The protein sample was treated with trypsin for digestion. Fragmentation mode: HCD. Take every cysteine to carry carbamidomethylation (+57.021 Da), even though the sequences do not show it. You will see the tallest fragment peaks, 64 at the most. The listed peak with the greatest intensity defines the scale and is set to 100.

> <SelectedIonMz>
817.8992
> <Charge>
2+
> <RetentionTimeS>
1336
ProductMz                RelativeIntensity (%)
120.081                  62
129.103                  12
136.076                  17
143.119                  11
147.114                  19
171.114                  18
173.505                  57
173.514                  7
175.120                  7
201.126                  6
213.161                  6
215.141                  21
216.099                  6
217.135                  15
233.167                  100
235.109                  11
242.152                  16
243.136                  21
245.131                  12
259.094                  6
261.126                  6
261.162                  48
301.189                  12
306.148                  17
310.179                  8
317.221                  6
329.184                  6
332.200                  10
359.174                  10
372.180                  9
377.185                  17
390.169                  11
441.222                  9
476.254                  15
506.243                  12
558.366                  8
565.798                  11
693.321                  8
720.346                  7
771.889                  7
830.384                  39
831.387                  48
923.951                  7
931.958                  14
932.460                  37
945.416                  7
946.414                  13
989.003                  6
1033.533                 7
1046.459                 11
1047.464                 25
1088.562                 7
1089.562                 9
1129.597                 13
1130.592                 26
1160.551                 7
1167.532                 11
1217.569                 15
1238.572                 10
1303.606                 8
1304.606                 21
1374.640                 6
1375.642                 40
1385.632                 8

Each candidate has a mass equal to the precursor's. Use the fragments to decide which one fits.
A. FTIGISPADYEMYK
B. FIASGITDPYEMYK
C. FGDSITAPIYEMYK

Answer: B, FIASGITDPYEMYK. Matched b and y ions stand at 3 for A, 11 for B and 3 for C.

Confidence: secure, 99%
What each peak is:
* 147.114 = y1
* 310.179 = y2
* 441.222 = y3
* 830.384 = y6
* 945.416 = y7
* 1046.459 = y8
* 1303.606 = y11
* 1374.640 = y12
* 261.162 = b2
* 332.200 = b3
* 476.254 = b5
* 129.103 = y1-18
* 233.167 = a2
* 216.099 = internal ASG
* 329.184 = internal IASG
* 390.169 = internal PYE
* 120.081 = immonium F
* 136.076 = immonium Y